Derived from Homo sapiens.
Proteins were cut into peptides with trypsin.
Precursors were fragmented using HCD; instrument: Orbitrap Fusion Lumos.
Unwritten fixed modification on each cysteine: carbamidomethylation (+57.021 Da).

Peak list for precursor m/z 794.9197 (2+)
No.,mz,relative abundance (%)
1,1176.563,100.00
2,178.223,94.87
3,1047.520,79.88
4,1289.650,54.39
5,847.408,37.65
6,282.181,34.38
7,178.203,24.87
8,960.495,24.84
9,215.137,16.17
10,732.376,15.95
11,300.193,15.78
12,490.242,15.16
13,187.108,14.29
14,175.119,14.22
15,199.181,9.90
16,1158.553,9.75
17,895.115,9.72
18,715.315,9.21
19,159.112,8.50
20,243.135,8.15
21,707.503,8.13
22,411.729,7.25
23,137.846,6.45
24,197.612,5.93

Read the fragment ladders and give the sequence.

The precursor appears at m/z 794.9197 with charge 2+; its neutral mass is 1587.825 Da.

The y series goes from the C-terminus, and its starting value is water plus a proton (19.018):
y1 175.119: +156.101 = R
y3 490.242: +315.123 = a gap, perhaps E + W
y? 732.376: +242.134 = a gap, perhaps E + L/I, or K + N
y? 847.408: +115.032 = D
y? 960.495: +113.087 = L/I
y? 1047.520: +87.025 = S
y? 1176.563: +129.043 = E
y? 1289.650: +113.087 = L/I
From the end of the y ladder to the whole peptide (MH+): 299.18 = a gap, perhaps L/I + W

For the b series, read from the N-terminus and start from a proton (1.007):
b2 187.108: +186.101 = a gap, perhaps S + V
b3 300.193: +113.085 = L/I

Result: <gap 186.101>LLESLD<gap 242.134><gap 315.123>R, incomplete where a mass is shown. Leu and Ile weigh the same, so both are written L.

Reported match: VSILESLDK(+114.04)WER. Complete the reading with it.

186.101: VS, 186.100 by calculation
242.134: K(+114.04), 242.138 by calculation
315.123: WE, 315.122 by calculation
Total: 1587.826 Da calculated, 1587.825 Da from the precursor.

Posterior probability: 0.99
Peak assignments:
y8	1176.56
y7	1047.52
y9	1289.65
y5	847.41
b3-H2O	282.18
y6	960.50
internal-LE-CO	215.14
y4	732.38
b3	300.19
y3	490.24
b2	187.11
y1	175.12
y8-H2O	1158.55
a2	159.11
internal-LE	243.14